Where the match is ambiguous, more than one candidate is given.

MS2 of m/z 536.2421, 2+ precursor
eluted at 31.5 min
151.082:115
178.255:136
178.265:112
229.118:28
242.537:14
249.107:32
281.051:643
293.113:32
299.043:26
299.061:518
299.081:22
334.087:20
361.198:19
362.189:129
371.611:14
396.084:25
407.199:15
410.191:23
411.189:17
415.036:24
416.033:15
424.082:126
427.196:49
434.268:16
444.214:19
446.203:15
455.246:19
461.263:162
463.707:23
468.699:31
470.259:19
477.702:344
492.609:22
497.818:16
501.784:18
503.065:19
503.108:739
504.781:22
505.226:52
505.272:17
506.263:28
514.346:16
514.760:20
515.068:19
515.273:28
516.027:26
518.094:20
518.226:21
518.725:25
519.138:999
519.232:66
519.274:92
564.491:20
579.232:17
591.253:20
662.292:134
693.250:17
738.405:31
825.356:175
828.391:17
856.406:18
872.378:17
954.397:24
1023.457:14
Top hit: SEM[+15.9949]RAAYEV - 0.90
PTMs: oxidation on M3
Formula: C44H70N12O17S
Calculated mass: 1070.4703 Da
Precursor mass error: -0.6 ppm
Share of listed intensity explained: 14%
Backbone bonds with an ion: 4 of 8
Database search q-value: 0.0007
Protein's organism: Homo sapiens
Neutral mass: 1070.470 Da
Residues whose order the peaks leave open: S1-A5
Peak annotations: y3 410.191; b5 591.253; b6 662.292; b7 825.356; b8 954.397; b8^2 477.702; y2-H2O 229.118; b8-H2O^2 468.699

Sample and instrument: The material is from Homo sapiens. Protease: none. For these measurements the instrument was Orbitrap Fusion Lumos and fragmentation was done by CID.